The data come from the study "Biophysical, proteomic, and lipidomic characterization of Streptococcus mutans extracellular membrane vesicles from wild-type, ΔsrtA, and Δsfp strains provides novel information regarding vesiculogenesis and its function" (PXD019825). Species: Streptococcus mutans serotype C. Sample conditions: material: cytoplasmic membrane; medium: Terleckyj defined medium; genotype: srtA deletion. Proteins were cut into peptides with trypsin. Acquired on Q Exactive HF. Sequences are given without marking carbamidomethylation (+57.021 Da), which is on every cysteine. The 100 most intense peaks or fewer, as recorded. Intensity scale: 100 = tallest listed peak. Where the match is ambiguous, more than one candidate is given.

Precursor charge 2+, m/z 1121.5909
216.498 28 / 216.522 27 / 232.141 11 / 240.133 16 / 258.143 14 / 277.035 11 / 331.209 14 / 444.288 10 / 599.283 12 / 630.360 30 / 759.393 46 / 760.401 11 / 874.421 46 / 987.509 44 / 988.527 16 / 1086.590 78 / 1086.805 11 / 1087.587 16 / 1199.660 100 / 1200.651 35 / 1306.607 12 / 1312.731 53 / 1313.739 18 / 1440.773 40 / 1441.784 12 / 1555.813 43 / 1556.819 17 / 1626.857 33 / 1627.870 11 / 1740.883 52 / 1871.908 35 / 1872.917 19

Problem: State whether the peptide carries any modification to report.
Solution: The answer is no.

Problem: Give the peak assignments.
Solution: 232.141 = y2+; 240.133 = b3-H2O+; 258.143 = b3+; 331.209 = y3+; 444.288 = y4+; 599.283 = b6-NH3+; 630.360 = y6+; 759.393 = y7+; 760.401 = y7+ iso1; 874.421 = y8+; 987.509 = y9+; 1086.590 = y10+; 1087.587 = y10+ iso1; 1199.660 = y11+; 1312.731 = y12+; 1313.739 = y12+ iso1; 1440.773 = y13+; 1441.784 = y13+ iso1; 1555.813 = y14+; 1556.819 = y14+ iso1; 1626.857 = y15+; 1627.870 = y15+ iso1; 1740.883 = y16+; 1871.908 = y17+; 1872.917 = y17+ iso1

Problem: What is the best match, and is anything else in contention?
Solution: VGTIMNADQIIVLDEGEIVGR
Reliability: very high, 99%

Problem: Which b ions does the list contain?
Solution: b3.

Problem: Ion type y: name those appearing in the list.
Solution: y2, y3, y4, y6, y7, y8, y9, y10, y11, y12, y13, y14, y15, y16 and y17.

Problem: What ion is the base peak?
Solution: Assignment for m/z 1199.660: y11+, i.e. the last 11 residues (IVLDEGEIVGR), charge 1+.